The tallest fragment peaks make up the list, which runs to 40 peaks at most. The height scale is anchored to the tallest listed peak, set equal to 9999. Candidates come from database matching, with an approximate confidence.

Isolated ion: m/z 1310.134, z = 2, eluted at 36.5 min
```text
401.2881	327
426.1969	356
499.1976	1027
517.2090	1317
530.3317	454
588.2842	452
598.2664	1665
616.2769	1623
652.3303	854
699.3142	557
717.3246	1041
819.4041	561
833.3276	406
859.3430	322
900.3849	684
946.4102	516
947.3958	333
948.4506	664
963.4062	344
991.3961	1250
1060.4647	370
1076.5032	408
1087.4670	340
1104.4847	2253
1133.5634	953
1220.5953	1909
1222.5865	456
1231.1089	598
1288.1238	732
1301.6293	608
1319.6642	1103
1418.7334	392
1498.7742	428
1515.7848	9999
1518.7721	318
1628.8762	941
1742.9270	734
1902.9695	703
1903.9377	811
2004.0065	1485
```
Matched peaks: y13 (1515.7848), b9 (1104.4847), y10 (1220.5953), b5-H2O (598.2664), b5 (616.2769), y17 (2004.0065), b4 (517.2090), b8 (991.3961), y11 (1319.6642), b6 (717.3246), b4-H2O (499.1976), y9 (1133.5634), y14 (1628.8762), y15 (1742.9270), y7 (948.4506), parent-NH3++ (1301.6293), y21++ (1231.1089), y6 (819.4041), b6-H2O (699.3142), y21-NH3++ (1222.5865), y4 (530.3317), a5 (588.2842), y12 (1418.7334), a8 (963.4062), b9-NH3 (1087.4670), y3 (401.2881), b7-H2O (859.3430)
Call: [Carbamidomethyl]-TPC[Carbamidomethyl]TVTC[Carbamidomethyl]NIPVVSGKEC[Carbamidomethyl]EEIIR, probability 0.90
Share of listed intensity explained: 83%
Bonds covered: 15 of 21
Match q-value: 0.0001
Measured neutral mass: 2618.253 Da

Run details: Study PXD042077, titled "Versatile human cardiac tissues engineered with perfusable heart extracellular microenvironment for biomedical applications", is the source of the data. The sample comes from Sus scrofa domesticus. Porcine hearts decellularized and processed to ECM hydrogel; bottom-up proteomics digestion; LC-MS/MS on Q Exactive HF. Sample conditions: material: decellularized heart extracellular matrix hydrogel. The protease here was trypsin. Which instrument and fragmentation? Q Exactive HF and HCD.